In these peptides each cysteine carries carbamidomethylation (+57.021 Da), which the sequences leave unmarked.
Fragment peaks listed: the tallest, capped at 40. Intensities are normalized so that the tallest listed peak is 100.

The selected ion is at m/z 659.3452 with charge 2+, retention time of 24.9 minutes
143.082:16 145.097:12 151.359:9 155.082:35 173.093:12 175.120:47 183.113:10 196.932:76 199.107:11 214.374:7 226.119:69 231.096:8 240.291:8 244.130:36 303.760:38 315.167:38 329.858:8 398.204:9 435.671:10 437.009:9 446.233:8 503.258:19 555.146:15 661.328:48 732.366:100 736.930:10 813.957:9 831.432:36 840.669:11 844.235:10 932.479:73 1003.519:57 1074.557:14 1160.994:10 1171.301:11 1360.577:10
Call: ATAAATVASAGPSSR
Probability correct: 0.99
Mods: none
Formula: C53H92N18O21
Calculated monoisotopic mass: 1316.6684 Da
Mass error: +5.6 ppm
Matched intensity: 68%
Cleavages seen: 10 of 14
Protein's organism: Equus caballus
Observed mass: 1316.676 Da
Residues whose order the peaks leave open: A1-T2, S9-A10, P12-S14
Peaks accounted for: 732.366 y8 | 932.479 y10 | 226.119 b3-H2O | 1003.519 y11 | 661.328 y7 | 175.120 y1 | 315.167 b4 | 244.130 b3 | 831.432 y9 | 155.082 b2-H2O | 503.258 y5 | 143.082 AA internal | 1074.557 y12 | 145.097 a2 | 173.093 b2 | 446.233 y4

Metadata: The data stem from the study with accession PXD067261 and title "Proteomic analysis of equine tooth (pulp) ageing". The sample derives from Equus caballus. Sample conditions: material: dental pulp of cheek tooth; extract: guanidine hydrochloride extract. Proteins were digested with trypsin. Instrument = Q Exactive HF.